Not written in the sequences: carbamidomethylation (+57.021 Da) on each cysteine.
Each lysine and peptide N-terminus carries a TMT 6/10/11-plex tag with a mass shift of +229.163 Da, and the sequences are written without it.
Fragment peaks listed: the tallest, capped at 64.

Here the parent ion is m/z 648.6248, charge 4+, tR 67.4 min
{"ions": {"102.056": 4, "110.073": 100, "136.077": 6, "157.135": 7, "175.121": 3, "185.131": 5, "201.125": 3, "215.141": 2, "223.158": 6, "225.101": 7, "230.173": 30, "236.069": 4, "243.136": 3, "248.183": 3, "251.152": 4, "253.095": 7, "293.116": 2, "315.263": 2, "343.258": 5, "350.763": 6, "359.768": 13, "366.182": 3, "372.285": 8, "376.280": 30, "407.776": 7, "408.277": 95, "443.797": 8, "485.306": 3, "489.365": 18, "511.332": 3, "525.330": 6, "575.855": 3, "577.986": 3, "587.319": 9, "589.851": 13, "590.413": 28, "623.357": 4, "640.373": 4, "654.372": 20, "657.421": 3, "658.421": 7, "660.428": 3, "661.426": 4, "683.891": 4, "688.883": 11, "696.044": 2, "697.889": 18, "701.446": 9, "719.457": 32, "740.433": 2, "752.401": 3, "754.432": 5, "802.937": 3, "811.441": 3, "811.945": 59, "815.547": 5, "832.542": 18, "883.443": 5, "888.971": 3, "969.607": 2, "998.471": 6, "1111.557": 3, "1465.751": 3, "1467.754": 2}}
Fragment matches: 376.28 [y1 +K], 489.37 [y2 +L], 590.41 [y3 +T], 719.46 [y4 +E], 832.54 [y5 +L], 969.61 [y6 +H], 485.31 [y6++], 888.97 [y13++], 343.26 [b1 +I], 350.76 [b2++ +K], 815.55 [b3 +N(deam)], 408.28 [b3++], 443.80 [b4++ +A], 525.33 [b5++ +Y], 589.85 [b6++ +E], 654.37 [b7++ +E], 697.89 [b8++ +S], 754.43 [b9++ +L], 811.95 [b10++ +D], 587.32 [b11+++ +H], 701.45 [y4-H2O], 688.88 [b8-H2O++], 802.94 [b10-H2O++], 315.26 [a1], 201.13 [int. SL], 215.14 [int. TL], 223.16 [int. HL-CO], 225.10 [int. DH-CO], 243.14 [int. LE], 251.15 [int. HL], 253.10 [int. DH], 293.12 [int. YE], 366.18 [int. LDH], 102.06 [Imm-E], 110.07 [Imm-H], 136.08 [Imm-Y], 230.17 [intact tag]
Peptide: IKN(deam)AYEESLDHLETLK, probability 99%
Error: +9.2 ppm
Explained intensity: 83%
Bond coverage: 15 of 15
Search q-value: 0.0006
Observed mass: 2590.470 Da
Order taken from the database: none

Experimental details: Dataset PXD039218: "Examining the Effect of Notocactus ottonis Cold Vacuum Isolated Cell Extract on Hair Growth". Proteins were proteolysed with trypsin. Data were collected with HCD fragmentation on Q Exactive.